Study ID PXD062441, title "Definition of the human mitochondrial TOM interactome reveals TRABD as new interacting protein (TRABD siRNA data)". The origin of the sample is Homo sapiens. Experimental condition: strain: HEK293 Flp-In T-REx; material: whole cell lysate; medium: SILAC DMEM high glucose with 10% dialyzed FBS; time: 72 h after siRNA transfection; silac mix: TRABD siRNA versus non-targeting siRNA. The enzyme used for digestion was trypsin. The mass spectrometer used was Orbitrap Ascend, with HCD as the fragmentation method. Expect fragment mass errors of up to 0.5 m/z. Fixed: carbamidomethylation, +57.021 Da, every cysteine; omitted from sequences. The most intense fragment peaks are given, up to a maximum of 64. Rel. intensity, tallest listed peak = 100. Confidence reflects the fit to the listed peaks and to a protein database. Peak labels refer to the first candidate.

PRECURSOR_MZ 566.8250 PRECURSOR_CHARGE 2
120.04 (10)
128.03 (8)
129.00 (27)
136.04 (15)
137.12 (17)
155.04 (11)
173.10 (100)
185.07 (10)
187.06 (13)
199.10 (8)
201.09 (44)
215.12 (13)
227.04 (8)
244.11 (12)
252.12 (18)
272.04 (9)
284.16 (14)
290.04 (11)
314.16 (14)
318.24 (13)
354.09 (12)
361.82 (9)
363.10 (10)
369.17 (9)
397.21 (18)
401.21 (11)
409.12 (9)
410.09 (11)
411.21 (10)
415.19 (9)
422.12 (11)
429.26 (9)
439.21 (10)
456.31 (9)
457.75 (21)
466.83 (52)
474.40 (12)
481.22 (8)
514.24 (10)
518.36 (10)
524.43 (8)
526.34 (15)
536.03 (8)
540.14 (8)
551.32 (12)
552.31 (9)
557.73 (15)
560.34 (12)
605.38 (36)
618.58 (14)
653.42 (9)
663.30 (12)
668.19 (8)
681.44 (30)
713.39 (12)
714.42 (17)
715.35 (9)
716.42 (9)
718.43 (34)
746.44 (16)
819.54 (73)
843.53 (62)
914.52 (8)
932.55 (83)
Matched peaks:
155.04	y1
252.12	y2
518.36	y4
605.38	y5
718.43	y6
819.54	y7
932.55	y8
466.83	y8^2+
201.09	b2
314.16	b3
415.19	b4
137.12	y1-H2O
914.52	y8-H2O
397.21	b4-H2O
173.10	a2
557.73	precursor-H2O^2+
Possible identities:
- SILTLSHEPK[Label:13C(6)15N(2)] [near certain]
Chemical formula: C44[13C]6H85N11[15N]2O16
Calculated mass: 1131.6379 Da
Precursor mass error: -2.2 ppm
Intensity explained: 47%
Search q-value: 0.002
Protein: E3 ubiquitin-protein ligase HUWE1 (HUWE1, Q7Z6Z7)
Precursor neutral mass: 1131.635 Da
Order not fixed by the main ion series: S1-I2, H7-E8